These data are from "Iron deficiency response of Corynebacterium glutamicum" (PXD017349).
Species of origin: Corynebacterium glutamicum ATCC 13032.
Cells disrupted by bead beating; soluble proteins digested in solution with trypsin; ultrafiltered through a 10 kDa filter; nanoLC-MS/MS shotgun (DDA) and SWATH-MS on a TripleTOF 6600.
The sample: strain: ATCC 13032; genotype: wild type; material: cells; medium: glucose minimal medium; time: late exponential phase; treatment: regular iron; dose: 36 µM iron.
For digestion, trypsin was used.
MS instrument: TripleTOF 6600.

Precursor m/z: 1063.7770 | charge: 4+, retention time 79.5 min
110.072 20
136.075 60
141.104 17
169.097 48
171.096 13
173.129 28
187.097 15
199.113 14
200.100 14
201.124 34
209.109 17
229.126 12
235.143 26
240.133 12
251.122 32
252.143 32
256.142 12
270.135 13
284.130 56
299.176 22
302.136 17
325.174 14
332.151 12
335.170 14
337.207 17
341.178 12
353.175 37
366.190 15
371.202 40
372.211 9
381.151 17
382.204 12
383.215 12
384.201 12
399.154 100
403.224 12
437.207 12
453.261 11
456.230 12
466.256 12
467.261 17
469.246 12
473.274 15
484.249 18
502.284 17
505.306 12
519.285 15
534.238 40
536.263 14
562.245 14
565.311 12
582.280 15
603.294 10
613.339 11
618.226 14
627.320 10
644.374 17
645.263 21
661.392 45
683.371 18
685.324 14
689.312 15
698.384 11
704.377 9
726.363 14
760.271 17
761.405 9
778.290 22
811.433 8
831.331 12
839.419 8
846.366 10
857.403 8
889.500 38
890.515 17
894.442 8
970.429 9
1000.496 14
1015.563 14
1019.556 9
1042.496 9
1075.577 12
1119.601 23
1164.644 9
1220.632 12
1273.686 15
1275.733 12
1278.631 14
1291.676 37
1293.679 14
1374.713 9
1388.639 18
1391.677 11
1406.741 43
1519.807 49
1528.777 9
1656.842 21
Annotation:
505.306 y5
661.392 y6 +R
889.500 y8 +LD
1119.601 y10 +TE
1220.632 y11 +T
1291.676 y12 +A
1519.807 y14 +LD
1656.842 y15 +H
201.124 b2 +SI
502.284 b5 +TSL
644.374 y6-NH3
1273.686 y12-H2O
683.371 b7-H2O
173.129 a2
240.133 APA internal
341.178 APAT internal
110.072 Imm-H
136.075 Imm-Y
Top hit: SITSLQAVYVPADDYTDPAPATTFAHLDATTELDRSIASK (confidence 90%)
Formula: C187H291N47O66; Calculated monoisotopic mass: 4251.0859 Da; Share of listed intensity explained: 26%; Cleavages seen: 10 of 39; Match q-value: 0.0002; Organism: Corynebacterium glutamicum; Residues the ladder does not order: S1-I2, T3-L5, Q6-A25, L27-D28, T31-E32, L33-D34, S36-K40